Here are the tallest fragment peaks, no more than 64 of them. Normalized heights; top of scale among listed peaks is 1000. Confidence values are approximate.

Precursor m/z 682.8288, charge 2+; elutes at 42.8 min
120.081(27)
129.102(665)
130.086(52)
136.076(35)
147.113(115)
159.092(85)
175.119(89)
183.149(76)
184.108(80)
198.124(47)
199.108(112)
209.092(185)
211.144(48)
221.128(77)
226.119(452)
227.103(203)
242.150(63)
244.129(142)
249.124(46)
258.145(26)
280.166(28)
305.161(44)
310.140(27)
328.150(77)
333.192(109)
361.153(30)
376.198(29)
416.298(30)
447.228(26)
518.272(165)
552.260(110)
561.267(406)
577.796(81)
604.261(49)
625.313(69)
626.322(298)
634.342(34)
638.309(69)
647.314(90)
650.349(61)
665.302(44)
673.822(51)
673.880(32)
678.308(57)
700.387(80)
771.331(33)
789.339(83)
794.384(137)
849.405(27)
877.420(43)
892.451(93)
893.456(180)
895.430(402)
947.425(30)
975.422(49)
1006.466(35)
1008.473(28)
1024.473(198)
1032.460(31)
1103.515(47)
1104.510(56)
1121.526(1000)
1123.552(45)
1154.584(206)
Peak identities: [(120.081, "immonium F"), (129.102, "y1-H2O"), (130.086, "y1-NH3"), (147.113, "y1"), (159.092, "immonium W"), (221.128, "TF-CO internal"), (226.119, "b2-H2O"), (227.103, "b2-NH3"), (244.129, "b2"), (249.124, "TF internal"), (310.140, "PET-H2O internal"), (328.150, "PET internal"), (333.192, "y2"), (518.272, "y4"), (552.260, "y9-H2O²⁺"), (561.267, "y9²⁺"), (604.261, "PETFE internal"), (625.313, "y10²⁺"), (647.314, "y5"), (673.822, "parent-H2O²⁺"), (794.384, "y6"), (877.420, "y7-H2O"), (895.430, "y7"), (1006.466, "y8-H2O"), (1024.473, "y8"), (1032.460, "b9"), (1103.515, "y9-H2O"), (1104.510, "y9-H2O M+1"), (1121.526, "y9")]
Best hit: DKPETFEGQWK
P(correct): 99%
Modifications: none
Elemental formula: C62H89N15O20
Error: +1.6 ppm
Explained intensity: 67%
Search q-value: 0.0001
Taxon: Mus musculus

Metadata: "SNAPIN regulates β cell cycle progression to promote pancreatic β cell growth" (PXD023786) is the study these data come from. The sample analysed here came from Mus musculus. Experimental condition: strain: Min6; material: pancreatic beta cell line cells; treatment: anti-Flag pull-down; extract: Flag immunoprecipitation eluate. Digestion: trypsin. The peptide ions were fragmented by HCD; the mass spectrometer was Orbitrap Fusion Lumos.